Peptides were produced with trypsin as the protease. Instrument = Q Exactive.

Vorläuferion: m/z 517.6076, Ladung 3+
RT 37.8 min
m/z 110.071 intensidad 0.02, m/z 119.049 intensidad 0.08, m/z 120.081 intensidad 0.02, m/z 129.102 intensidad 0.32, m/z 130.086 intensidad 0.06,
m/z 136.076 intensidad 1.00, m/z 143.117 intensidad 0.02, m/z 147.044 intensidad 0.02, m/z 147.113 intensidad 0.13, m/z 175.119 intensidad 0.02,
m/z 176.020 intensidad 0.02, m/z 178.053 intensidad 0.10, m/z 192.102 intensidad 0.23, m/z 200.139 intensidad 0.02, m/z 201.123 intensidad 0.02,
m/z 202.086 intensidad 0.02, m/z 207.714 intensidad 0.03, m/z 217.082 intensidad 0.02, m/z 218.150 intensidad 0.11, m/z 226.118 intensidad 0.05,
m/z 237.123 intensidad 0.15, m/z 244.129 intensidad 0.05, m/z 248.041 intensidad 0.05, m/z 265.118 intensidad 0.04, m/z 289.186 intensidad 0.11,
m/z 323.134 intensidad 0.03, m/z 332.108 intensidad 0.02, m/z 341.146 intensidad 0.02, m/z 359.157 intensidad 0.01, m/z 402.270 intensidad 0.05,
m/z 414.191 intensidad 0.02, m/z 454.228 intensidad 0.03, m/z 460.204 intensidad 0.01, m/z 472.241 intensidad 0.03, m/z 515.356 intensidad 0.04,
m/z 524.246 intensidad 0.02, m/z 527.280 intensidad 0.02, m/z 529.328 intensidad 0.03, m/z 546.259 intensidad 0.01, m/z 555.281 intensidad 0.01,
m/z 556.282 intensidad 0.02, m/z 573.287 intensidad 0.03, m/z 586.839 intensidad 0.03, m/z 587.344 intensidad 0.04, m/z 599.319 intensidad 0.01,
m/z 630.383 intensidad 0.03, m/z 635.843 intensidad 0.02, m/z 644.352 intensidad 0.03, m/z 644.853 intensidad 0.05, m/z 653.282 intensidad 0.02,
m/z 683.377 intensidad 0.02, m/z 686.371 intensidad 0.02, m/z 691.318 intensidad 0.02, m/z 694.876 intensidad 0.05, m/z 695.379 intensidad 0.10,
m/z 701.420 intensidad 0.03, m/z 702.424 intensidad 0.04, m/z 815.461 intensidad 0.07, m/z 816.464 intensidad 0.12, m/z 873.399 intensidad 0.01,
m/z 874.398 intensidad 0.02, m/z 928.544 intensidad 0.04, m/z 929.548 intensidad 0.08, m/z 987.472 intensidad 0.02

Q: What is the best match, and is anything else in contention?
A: YTDDKLNADLLAAK
Confidence in the match: almost certain, 99%

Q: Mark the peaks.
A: y1-H2O = 129.10; y1-NH3 = 130.09; Imm-Y = 136.08; y1 = 147.11; y2-H2O = 200.14; y2-NH3 = 201.12; TD internal = 217.08; y2 = 218.15; a2 = 237.12; DK internal = 244.13; b2 = 265.12; y3 = 289.19; TDD internal = 332.11; DDK internal = 359.16; y4 = 402.27; TDDK internal = 460.20; DDKL internal = 472.24; y5 = 515.36; y6 = 630.38; y7 = 701.42; y8 = 815.46; y9 = 928.54

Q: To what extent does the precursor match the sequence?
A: Using the theoretical m/z of 517.6069, one obtains an error of +1.4 ppm.